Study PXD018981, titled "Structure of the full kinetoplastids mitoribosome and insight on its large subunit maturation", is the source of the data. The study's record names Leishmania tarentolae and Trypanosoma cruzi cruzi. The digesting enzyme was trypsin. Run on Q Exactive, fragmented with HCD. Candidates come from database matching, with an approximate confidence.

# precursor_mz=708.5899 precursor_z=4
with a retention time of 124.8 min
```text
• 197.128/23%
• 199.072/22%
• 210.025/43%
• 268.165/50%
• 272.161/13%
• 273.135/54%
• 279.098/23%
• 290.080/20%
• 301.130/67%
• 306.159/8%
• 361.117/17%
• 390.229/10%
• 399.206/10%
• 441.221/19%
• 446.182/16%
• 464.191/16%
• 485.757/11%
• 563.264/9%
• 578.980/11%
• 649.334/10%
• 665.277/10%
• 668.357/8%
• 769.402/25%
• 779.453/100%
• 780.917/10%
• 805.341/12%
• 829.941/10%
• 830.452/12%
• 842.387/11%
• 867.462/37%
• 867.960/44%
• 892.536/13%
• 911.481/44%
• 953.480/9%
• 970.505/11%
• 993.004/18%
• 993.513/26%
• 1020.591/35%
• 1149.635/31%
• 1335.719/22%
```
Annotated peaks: [(441.221, "y3"), (779.453, "y6"), (390.229, "y6++"), (892.536, "y7"), (1020.591, "y9"), (1149.635, "y10"), (1335.719, "y11"), (668.357, "y11++"), (272.161, "b3"), (268.165, "APV internal"), (361.117, "AC[+57.0215]E internal")]
Putative peptide: IASYTDAC[+57.0215]EAPVAM[+15.9949]WEGAIPLKHER [probable]
Modifications: carbamidomethylation on C8 and oxidation on M14; Calculated monoisotopic mass: 2830.3418 Da; Explained intensity: 34%; Bond coverage: 7 of 24; From protein: Small ribosomal subunit protein mS29 (LtaPh_1200400, A0A640KGW8); Residues: 21-45; Species: Leishmania tarentolae; Stretches of unproven order: I1-S3, Y4-M14, G17-A18, P20-K22, H23-R25